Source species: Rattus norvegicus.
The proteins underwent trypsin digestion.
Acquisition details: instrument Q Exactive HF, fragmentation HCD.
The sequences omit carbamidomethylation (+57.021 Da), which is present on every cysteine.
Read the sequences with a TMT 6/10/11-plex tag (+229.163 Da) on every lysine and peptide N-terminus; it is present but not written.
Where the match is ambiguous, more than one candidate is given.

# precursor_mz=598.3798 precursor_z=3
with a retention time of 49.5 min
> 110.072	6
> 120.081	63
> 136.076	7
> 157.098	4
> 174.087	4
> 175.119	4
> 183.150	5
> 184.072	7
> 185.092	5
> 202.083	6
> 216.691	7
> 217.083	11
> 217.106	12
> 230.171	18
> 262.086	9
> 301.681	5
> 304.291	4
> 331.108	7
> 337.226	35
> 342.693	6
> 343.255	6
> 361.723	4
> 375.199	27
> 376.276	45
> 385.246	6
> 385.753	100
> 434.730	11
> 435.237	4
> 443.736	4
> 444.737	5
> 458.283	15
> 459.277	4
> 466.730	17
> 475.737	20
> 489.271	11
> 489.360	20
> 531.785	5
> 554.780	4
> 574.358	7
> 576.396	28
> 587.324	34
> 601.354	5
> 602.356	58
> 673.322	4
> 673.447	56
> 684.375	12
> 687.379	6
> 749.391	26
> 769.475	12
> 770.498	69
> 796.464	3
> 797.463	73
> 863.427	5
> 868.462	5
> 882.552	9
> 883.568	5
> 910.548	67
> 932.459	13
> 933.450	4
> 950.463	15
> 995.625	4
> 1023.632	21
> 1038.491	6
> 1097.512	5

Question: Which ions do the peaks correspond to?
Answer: y1 at 376.28, y2 at 489.36, y3 at 576.40, y4 at 673.45, y4++ at 337.23, y5 at 770.50, y5++ at 385.75, b1 at 343.26, b2 at 458.28, b3 at 587.32, b4 at 684.38, b5 at 797.46, b6 at 910.55, b7 at 1023.63, a6 at 882.55, PS-CO internal at 157.10, PS internal at 185.09, intact tag at 230.17

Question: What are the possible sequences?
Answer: IDEPILLPPSIK
Confidence in the match: 0.99

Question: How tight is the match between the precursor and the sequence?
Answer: The expected m/z is 598.3778, making the error +3.3 ppm.

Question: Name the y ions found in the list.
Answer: y1, y2, y3, y4 and y5.

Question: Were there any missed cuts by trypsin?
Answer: None present.